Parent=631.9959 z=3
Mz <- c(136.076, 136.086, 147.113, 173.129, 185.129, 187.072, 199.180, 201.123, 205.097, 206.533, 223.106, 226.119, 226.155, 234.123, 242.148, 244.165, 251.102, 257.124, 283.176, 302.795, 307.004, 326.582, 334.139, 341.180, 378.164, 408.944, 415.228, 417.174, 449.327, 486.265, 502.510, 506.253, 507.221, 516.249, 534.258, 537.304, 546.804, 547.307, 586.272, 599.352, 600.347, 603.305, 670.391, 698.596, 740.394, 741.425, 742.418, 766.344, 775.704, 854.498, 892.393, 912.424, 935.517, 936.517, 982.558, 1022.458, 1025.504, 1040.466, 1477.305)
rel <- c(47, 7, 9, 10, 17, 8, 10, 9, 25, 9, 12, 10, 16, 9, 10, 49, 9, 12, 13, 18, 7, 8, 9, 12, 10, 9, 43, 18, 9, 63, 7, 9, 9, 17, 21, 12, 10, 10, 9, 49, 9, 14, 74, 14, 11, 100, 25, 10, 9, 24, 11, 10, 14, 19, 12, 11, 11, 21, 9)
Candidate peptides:
- FGETVSYQQLAALAGNPK (very strong)
Molecular formula: C85H132N22O27; Intensity explained: 71%; Backbone bonds with an ion: 12 of 17; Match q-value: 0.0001; Source protein: Methylated-DNA--protein-cysteine methyltransferase (Mgmt, P26187); Location: 112-129; Stretches of unproven order: F1-G2, T4-V5, S6-Q8, G15-N16
Peak annotations: {"y1+": 147.113, "y2+": 244.165, "y4+": 415.228, "y5+": 486.265, "y6+": 599.352, "y7+": 670.391, "y8+": 741.425, "y9+": 854.498, "y10+": 982.558, "b2+": 205.097, "b3+": 334.139, "b5+": 534.258, "b8+": 912.424, "b9+": 1040.466, "y2-H2O+": 226.155, "y3-NH3+": 341.180, "y11-NH3++": 547.307, "b4-H2O+": 417.174, "b5-H2O+": 516.249, "b7-H2O+": 766.344, "b9-H2O+": 1022.458, "int(TV-CO)": 173.129, "int(LA)": 185.129, "int(GE)": 187.072, "int(TV)": 201.123, "int(SY-CO)": 223.106, "int(QL)": 242.148, "int(SY)": 251.102, "int(QQ)": 257.124, "int(SYQQ)": 507.221, "imm. Y": 136.076}

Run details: Species of origin: Mus musculus. Sample conditions: strain: NRAS-mutated mouse melanoma cells; material: cultured melanoma cells; medium: HAM F-12 with 10% fetal bovine serum; extract: anti-ARAF immunoprecipitation, on-bead tryptic digest. Digested with trypsin. Instrument: Q Exactive HF-X; fragmentation: HCD.